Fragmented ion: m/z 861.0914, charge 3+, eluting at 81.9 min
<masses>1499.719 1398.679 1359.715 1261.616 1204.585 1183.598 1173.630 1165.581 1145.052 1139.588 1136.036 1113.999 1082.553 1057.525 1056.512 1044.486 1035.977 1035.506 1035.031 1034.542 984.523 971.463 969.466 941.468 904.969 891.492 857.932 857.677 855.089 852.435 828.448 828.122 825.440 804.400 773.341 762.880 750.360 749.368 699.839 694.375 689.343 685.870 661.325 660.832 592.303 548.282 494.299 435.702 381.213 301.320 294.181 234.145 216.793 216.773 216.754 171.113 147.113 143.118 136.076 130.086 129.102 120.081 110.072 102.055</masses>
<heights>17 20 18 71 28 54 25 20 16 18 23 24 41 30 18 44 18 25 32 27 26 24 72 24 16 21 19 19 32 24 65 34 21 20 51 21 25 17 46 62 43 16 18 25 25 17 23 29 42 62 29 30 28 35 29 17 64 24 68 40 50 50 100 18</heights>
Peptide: GRTAEEEPVITHGFTMTTEISFK
Chance of being right: 99%
Mods: none
Molecular formula: C113H177N29O38S
Theoretical neutral mass: 2580.2530 Da
Precursor error: -0.2 ppm
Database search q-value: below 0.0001
Measured neutral mass: 2580.252 Da
Order not shown by the fragments: G1-E7, T15-M16, T17-E19
Fragment matches: y1 147.113 | y2 294.181 | y3 381.213 | y4 494.299 | y7 825.440 | y9 1057.525 | y10 1204.585 | y11 1261.616 | y12 1398.679 | y12^2 699.839 | y13 1499.719 | y13^2 750.360 | y16^2 904.969 | b7 773.341 | b8^2 435.702 | b9 969.466 | b10 1082.553 | b11 1183.598 | b11^2 592.303 | b12^2 660.832 | b13^2 689.343 | b14^2 762.880 | b19^2 1044.486 | y1-H2O 129.102 | y1-NH3 130.086 | b11-H2O 1165.581 | b15-H2O^2 804.400 | b18-NH3^2 971.463 | b19-NH3^2 1035.977 | b21-NH3^2 1136.036 | a9 941.468 | parent-H2O^3 855.089 | imm(E) 102.055 | imm(H) 110.072 | imm(F) 120.081

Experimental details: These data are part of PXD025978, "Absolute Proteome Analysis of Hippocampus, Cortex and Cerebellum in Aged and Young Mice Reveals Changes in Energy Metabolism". Species: Mus musculus. Sample conditions: strain: C57BL/10J; extract: SDS lysate, MED FASP LysC and trypsin digest. Cleaved with trypsin. The fragmentation method was HCD, and the measurements were made on Q Exactive HF.